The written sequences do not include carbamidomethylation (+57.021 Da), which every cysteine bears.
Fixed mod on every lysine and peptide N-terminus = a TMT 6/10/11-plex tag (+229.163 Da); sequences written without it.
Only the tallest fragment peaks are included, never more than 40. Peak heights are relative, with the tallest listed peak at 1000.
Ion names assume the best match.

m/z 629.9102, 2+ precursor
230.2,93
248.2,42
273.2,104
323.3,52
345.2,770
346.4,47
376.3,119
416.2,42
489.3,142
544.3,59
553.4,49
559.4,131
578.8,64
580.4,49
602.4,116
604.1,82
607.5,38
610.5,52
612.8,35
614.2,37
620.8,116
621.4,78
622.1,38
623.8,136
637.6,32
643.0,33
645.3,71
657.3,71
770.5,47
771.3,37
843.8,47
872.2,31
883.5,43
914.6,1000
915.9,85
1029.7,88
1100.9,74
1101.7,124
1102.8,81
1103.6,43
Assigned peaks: 376.3 is y1 +K, 489.3 is y2 +L, 602.4 is y3 +I, 914.6 is y6 +AQI, 345.2 is b1 +N(+0.98), 416.2 is b2 +A, 544.3 is b3 +Q, 657.3 is b4 +I, 770.5 is b5 +I, 883.5 is b6 +L, 620.8 is precursor-H2O++
Peptide: N(+0.98)AQIILK [0.95]
Modified residues: deamidation on N1
Molecular formula: C52[13C]8H105N11[15N]2O15
Theoretical neutral mass: 1257.8062 Da
Mass error: -0.3 ppm
Intensity explained: 57%
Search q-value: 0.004
Taxon: Homo sapiens

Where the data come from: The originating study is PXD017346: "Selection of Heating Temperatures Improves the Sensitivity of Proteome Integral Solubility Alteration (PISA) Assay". Derived from Homo sapiens. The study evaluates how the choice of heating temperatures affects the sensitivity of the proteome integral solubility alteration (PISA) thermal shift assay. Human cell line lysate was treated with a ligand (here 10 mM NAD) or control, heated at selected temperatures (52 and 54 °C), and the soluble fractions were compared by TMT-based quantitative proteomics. Experimental condition: material: cell line lysate. The digesting enzyme was trypsin. How were the spectra acquired? On Orbitrap Fusion, using CID. Fragment tolerance: 0.5 m/z.